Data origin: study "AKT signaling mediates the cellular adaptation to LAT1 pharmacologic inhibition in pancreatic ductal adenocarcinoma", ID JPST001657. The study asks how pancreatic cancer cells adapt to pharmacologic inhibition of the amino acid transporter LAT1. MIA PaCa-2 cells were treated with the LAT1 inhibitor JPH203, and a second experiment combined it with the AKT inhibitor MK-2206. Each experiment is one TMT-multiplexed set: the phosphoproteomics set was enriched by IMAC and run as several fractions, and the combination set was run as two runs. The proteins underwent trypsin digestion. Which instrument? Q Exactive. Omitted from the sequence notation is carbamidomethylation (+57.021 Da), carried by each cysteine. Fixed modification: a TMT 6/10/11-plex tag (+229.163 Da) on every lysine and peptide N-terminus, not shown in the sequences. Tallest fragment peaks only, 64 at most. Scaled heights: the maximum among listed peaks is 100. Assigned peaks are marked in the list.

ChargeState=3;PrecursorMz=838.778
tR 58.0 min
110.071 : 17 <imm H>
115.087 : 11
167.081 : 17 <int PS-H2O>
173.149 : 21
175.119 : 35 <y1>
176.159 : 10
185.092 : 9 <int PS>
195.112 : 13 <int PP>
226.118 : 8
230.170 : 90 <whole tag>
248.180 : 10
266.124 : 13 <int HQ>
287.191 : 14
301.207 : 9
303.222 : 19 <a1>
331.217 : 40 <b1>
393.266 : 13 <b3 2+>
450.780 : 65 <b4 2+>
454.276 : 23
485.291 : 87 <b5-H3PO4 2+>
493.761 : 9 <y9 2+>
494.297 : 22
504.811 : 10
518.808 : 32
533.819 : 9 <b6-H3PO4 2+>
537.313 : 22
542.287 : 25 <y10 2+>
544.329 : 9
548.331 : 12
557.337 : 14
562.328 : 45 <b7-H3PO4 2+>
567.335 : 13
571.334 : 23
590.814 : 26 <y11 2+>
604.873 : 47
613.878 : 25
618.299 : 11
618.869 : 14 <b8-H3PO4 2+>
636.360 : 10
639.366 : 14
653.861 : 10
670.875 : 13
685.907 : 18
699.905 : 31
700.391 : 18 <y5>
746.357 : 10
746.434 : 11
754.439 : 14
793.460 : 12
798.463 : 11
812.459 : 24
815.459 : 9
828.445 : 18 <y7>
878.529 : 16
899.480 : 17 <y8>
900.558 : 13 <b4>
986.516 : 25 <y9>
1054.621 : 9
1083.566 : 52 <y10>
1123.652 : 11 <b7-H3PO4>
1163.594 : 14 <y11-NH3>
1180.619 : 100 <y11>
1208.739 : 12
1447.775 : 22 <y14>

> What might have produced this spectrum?
TPKDS(ph)PGIPPSAGAHQLFR, confident, 99%